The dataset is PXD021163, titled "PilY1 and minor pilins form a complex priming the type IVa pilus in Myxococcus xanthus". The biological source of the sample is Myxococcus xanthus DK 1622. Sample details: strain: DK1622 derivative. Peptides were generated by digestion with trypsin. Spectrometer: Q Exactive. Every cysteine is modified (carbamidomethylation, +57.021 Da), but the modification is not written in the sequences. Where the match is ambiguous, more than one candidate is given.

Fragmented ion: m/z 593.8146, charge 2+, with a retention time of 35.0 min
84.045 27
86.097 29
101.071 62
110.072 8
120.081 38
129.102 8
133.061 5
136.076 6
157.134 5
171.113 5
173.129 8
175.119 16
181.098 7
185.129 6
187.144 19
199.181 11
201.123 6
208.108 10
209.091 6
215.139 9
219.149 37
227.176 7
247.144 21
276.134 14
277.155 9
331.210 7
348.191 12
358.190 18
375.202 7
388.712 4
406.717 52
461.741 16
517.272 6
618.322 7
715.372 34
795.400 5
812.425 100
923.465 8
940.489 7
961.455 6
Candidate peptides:
1. VFQPPTGEGVR (high, 99%)
Modifications: none
Formula: C53H83N15O16
Precursor mass error: +0.4 ppm
Matched intensity: 72%
Bonds covered: 7 of 10
Measured neutral mass: 1185.615 Da
Annotation: 84.045 is Imm-E-H2O; 101.071 is Imm-Q; 120.081 is Imm-F; 175.119 is y1; 219.149 is a2; 247.144 is b2; 276.134 is internal FQ; 331.210 is y3; 358.190 is y7++; 375.202 is b3; 406.717 is y8++; 461.741 is y9-H2O++; 517.272 is y5; 618.322 is y6; 715.372 is y7; 795.400 is y8-NH3; 812.425 is y8; 923.465 is y9-NH3; 940.489 is y9